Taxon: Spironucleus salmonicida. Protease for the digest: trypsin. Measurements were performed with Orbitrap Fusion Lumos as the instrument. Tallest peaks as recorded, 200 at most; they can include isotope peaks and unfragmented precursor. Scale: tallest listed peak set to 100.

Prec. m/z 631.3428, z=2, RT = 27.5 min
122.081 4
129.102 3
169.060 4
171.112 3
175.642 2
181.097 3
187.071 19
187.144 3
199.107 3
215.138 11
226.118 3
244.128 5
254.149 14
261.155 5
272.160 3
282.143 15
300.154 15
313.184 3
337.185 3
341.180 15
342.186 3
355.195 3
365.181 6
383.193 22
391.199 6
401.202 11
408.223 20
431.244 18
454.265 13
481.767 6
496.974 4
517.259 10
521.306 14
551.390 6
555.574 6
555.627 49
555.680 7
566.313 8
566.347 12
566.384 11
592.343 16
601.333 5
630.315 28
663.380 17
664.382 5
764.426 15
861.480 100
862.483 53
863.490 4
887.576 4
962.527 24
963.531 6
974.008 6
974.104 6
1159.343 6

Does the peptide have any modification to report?
No modification to report.

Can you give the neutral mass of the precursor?
Neutral mass = 2 × (m/z − 1.00728) = 1260.671 Da.

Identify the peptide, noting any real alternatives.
{"EGLTPTAAIFNK": 0.99}

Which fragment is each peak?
{"129.102": "y1-H2O", "169.060": "b2-H2O", "171.112": "internal-GL", "181.097": "internal-TP-H2O", "187.071": "b2", "187.144": "internal-LT-CO", "199.107": "internal-TP", "215.138": "internal-LT", "244.128": "y2-NH3", "261.155": "y2", "272.160": "a3", "282.143": "b3-H2O", "300.154": "b3", "341.180": "internal-PTAA", "342.186": "internal-PTAA M+1", "383.193": "b4-H2O", "391.199": "y3-NH3", "401.202": "b4", "408.223": "y3", "431.244": "y8++", "454.265": "internal-PTAAI", "481.767": "y9++", "521.306": "y4", "592.343": "y5", "601.333": "internal-PTAAIF", "663.380": "y6", "664.382": "y6 M+1", "764.426": "y7", "861.480": "y8", "862.483": "y8 M+1", "863.490": "y8 M+2", "962.527": "y9", "963.531": "y9 M+1"}